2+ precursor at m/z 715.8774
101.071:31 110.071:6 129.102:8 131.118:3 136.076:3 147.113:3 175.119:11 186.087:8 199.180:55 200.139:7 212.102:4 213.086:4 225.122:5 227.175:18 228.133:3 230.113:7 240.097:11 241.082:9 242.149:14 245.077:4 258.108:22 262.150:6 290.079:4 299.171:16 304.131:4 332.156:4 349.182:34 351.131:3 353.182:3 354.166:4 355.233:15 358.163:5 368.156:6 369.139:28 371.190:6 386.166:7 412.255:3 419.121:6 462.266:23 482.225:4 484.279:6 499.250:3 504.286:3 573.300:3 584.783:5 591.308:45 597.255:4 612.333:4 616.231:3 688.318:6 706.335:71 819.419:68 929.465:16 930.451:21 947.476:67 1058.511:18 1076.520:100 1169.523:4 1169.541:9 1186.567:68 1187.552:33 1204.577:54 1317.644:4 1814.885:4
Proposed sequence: LLQEQLDEISSR, moderate, 80%; or LLQEQLDELSSR, very low, 20%
Observed mass: 1429.740 Da
Assignments for the first candidate: imm Q 101.071, y1 175.119, a2 199.180, b2 227.175, int. QE-CO 230.113, int. QE-H2O 240.097, int. LQ 242.149, int. DE 245.077, int. QE 258.108, y2 262.150, y3-NH3 332.156, y3 349.182, int. LQE-H2O 353.182, b3 355.233, int. LDE 358.163, int. QEQ-H2O 368.156, int. LQE 371.190, int. QEQ 386.166, y4 462.266, b4 484.279, int. LQEQ 499.250, y5-H2O 573.300, y5 591.308, b5 612.333, y6-H2O 688.318, y6 706.335, y7 819.419, y8-H2O 929.465, y8-NH3 930.451, y8 947.476, y9-H2O 1058.511, y9 1076.520, y10-H2O 1186.567, y10-NH3 1187.552, y10 1204.577

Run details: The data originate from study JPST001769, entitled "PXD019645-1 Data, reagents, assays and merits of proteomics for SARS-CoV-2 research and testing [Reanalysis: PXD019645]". Protein digestion was performed with trypsin. Data acquired on Orbitrap Fusion Lumos.